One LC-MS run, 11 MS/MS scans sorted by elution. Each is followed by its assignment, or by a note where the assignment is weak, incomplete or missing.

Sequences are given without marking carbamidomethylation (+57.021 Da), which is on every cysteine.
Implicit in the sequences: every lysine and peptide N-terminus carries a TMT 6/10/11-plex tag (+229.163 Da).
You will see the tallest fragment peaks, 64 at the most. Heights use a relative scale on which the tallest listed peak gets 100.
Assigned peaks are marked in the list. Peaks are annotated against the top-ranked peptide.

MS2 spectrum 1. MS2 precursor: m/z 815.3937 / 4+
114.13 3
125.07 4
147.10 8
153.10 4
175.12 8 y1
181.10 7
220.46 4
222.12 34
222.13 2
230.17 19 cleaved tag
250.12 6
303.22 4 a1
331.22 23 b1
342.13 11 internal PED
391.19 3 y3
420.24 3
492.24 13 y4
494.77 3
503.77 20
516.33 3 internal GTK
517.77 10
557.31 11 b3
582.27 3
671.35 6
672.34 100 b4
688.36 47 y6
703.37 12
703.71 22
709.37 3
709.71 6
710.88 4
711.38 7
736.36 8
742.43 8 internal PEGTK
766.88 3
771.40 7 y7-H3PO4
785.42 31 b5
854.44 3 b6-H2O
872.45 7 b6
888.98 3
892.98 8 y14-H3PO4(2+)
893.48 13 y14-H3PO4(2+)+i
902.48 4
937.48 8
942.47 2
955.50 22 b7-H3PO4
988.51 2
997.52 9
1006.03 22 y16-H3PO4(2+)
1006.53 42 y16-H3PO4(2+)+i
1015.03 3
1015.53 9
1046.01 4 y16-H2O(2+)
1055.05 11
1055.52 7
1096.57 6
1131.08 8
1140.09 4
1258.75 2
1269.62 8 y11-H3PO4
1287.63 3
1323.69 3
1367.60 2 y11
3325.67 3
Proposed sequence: TPEDIST[+79.9663]PPEGTKPCLQT[+79.9663]PVTSER (strong, 95%)
Elemental formula: C127[13C]8H224N32[15N]2O52P2S; Precursor mass error: +3.8 ppm; Order taken from the database: P2-E3, T7-K13, P14-T18, P19-V20, S22-E23

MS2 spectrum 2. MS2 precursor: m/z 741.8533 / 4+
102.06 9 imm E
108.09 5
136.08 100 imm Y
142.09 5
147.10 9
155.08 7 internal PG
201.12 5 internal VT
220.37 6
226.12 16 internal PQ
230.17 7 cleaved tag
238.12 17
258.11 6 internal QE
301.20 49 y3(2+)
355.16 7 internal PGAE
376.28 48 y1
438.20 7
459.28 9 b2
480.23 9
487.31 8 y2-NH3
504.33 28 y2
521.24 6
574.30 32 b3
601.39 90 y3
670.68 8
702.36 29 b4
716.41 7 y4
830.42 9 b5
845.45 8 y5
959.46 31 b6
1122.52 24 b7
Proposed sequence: TQDQQEYYVTT[+79.9663]PGAEVEDPQK (moderate, 70%); else TQDQQEYYVT[+79.9663]TPGAEVEDPQK (very weak, 20%); else TQDQQEYY[+79.9663]VTTPGAEVEDPQK (very weak, 5%)

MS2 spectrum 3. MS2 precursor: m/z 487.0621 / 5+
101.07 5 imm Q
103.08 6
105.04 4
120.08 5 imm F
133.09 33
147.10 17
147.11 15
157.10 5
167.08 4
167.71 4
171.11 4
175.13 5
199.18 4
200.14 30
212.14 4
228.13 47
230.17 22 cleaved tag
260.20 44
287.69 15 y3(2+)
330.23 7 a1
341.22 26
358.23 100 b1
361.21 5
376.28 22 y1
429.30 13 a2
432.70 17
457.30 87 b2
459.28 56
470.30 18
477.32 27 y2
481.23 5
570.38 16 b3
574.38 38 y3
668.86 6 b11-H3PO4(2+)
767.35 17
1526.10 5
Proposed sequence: QVLPSGASHFT[+79.9663]PPQTPTK (weak, 45%); else QVLPSGAS[+79.9663]HFTPPQTPTK (very weak, 25%); else QVLPS[+79.9663]GASHFTPPQTPTK (very weak, 15%); else QVLPSGASHFTPPQT[+79.9663]PTK (very weak, 5%)

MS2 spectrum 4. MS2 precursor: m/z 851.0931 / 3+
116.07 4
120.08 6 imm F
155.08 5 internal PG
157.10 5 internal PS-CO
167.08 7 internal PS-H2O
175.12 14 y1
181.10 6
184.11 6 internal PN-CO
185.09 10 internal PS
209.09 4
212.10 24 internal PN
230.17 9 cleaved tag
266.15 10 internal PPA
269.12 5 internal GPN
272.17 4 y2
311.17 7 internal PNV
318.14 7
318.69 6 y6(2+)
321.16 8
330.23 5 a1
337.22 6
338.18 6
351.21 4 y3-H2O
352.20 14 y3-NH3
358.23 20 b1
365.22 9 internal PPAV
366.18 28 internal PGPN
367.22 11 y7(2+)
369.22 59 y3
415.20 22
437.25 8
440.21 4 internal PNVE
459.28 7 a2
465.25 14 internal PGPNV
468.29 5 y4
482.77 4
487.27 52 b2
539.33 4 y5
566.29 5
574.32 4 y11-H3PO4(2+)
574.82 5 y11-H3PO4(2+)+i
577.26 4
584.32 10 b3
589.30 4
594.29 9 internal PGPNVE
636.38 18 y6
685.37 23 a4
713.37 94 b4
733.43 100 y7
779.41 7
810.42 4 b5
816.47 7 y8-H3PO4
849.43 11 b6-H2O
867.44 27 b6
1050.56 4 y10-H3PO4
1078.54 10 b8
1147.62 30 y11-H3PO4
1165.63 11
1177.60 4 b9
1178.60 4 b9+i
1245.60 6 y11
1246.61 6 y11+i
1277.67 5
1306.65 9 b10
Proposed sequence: QEPEPGPNVEPSFT[+79.9663]PPAVPPR (strong, 85%)
Elemental formula: C109[13C]4H173N27[15N]O37P; Precursor mass error: +8.5 ppm; Order taken from the database: P7-N8, P11-T14

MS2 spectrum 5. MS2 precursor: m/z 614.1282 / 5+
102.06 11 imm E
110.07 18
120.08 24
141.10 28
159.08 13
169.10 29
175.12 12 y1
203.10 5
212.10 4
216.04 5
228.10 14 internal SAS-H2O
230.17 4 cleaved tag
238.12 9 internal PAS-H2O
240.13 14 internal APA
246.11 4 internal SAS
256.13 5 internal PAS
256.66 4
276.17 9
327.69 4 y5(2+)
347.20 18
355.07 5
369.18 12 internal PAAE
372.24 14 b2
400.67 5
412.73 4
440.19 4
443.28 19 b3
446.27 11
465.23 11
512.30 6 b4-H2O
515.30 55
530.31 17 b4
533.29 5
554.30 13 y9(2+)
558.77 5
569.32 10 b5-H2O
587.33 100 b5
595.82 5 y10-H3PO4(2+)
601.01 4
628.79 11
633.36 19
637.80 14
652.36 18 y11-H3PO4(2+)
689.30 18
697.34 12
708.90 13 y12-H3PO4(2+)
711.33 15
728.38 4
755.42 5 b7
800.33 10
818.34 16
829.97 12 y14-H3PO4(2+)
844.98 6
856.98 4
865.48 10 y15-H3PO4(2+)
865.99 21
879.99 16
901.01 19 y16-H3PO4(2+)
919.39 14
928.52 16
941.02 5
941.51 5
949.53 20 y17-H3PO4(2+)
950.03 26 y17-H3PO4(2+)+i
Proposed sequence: AAASGPASASAPAAEILLT[+79.9663]PAREERPPR (strong, 90%)
Elemental formula: C126[13C]4H218N38[15N]O44P; Precursor mass error: +6.0 ppm; Order taken from the database: A1-A2, P6-A7, S8-T19, P20-E23, E24-P27

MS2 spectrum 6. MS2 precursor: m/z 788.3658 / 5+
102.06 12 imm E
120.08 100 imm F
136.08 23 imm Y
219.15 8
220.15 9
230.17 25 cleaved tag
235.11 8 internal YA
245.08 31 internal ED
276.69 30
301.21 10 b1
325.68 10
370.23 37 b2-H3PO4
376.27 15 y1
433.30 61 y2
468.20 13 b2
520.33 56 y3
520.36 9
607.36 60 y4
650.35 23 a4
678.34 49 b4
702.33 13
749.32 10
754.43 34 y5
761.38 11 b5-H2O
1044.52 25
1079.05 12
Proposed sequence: AS[+79.9663]PITNDGEDEFVPS[+79.9663]DGLDKDEYAFSSGK (very weak, 35%); else AS[+79.9663]PITNDGEDEFVPSDGLDKDEY[+79.9663]AFSSGK (very weak, 25%); else AS[+79.9663]PIT[+79.9663]NDGEDEFVPSDGLDKDEYAFSSGK (very weak, 25%)

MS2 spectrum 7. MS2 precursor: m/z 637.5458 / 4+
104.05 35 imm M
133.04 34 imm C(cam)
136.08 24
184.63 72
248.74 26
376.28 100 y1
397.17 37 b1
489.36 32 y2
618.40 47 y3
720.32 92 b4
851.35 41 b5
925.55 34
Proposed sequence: S[+79.9663]PPEMLESDCPS[+79.9663]PLELK (moderate, 65%); else S[+79.9663]PPEMLES[+79.9663]DCPSPLELK (very weak, 20%)

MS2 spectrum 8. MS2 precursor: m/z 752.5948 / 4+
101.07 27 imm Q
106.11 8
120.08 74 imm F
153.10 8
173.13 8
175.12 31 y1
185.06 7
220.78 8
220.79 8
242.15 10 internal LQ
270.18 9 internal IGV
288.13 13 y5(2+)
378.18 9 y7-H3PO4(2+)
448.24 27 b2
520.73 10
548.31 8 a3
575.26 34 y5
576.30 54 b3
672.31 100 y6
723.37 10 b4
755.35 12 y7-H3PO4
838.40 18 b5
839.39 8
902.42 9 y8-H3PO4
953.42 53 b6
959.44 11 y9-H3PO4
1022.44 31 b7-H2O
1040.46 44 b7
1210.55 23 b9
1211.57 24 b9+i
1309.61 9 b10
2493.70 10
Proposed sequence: SMQFDDSIGVLQANSQGFT[+79.9663]PPGMDR (very strong, 99%)
Elemental formula: C122[13C]4H197N33[15N]O45PS2; Precursor mass error: +1.5 ppm; Order taken from the database: S1-M2, I8-G9, L11-T19, P21-D24

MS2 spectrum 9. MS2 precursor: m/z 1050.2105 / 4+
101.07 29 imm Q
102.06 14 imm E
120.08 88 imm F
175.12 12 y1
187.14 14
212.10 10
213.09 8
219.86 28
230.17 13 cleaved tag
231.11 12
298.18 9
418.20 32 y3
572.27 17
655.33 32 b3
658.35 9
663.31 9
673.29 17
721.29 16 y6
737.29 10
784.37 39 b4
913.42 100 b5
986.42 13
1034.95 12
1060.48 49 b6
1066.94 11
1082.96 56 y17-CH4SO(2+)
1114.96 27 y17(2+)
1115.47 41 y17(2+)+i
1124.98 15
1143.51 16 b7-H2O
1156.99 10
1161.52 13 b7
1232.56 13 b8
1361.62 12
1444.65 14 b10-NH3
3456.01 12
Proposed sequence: YFDEEFTAQTITIT[+79.9663]PPEKYDDDGM[+15.9949]DGMDNER (weak, 60%); else YFDEEFTAQTIT[+79.9663]ITPPEKYDDDGM[+15.9949]DGMDNER (very weak, 15%); else YFDEEFTAQT[+79.9663]ITITPPEKYDDDGM[+15.9949]DGMDNER (very weak, 10%)

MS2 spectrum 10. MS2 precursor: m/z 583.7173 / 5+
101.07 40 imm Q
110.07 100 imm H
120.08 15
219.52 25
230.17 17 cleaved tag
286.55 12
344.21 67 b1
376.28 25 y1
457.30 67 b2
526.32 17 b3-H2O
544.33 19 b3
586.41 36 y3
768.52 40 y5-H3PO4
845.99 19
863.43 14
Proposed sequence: NLSQIENVHGYVLQSHIS[+79.9663]PLK (strong, 90%)
Elemental formula: C122[13C]8H211N32[15N]2O39P; Precursor mass error: -0.6 ppm; Order taken from the database: Q4-S18, P19-L20

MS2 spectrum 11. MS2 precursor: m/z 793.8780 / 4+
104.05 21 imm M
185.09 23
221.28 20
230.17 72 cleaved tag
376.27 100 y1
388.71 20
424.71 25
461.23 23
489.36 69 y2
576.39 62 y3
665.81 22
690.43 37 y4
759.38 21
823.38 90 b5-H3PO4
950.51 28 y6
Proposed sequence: DFM[+15.9949]TT[+79.9663]PPCITTETISTTMENSLK (weak, 55%); else DFM[+15.9949]T[+79.9663]TPPCITTETISTTMENSLK (very weak, 25%)

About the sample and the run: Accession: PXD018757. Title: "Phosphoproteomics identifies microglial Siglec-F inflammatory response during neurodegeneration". This one is from Mus musculus. Sample conditions: method: TMT labelled, phosphopeptide enrichment, LC-MS/MS. Digestion: trypsin. Fragmentation type: HCD.